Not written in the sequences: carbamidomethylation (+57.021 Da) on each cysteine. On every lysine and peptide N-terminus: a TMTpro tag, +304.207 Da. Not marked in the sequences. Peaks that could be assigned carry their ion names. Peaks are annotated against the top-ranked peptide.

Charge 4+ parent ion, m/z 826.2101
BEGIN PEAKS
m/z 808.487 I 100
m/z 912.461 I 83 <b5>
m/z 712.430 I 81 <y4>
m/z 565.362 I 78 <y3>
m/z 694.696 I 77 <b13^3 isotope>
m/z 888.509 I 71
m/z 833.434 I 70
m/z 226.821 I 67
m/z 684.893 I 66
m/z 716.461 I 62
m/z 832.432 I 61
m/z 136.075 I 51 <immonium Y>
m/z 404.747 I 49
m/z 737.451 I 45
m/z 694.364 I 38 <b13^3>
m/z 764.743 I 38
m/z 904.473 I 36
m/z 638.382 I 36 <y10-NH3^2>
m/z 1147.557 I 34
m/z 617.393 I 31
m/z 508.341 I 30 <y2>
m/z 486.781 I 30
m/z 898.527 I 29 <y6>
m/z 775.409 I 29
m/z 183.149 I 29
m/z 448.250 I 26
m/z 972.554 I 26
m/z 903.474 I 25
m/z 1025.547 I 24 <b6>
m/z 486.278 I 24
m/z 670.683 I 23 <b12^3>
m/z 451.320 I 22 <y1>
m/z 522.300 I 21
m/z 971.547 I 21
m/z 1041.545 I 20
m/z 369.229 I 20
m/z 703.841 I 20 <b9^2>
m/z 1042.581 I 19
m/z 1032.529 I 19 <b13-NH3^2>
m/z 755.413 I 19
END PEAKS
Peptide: DYTLDIHDENGKAPLLSVFGGK 90%
Modifications: only the fixed ones | Calculated mass: 3300.8176 Da | Precursor mass error: -1.9 ppm | Matched intensity: 37% | Bond coverage: 10 of 21 | Residues whose order the peaks leave open: D1-D5, H7-E9, N10-K12, P14-L16, S17-V18
Another precursor seems to contribute: YGIVAYASSLDQAGPMVSSVR, 3+, precursor 825.77. Ions: 448.250: y4, 737.451: b4, 775.409: y7, 808.487: b5, 832.432: y8, 903.474: y9, 971.547: b6, 1042.581: b7

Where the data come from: The digestion used trypsin. The peptides were measured on Orbitrap Fusion Lumos.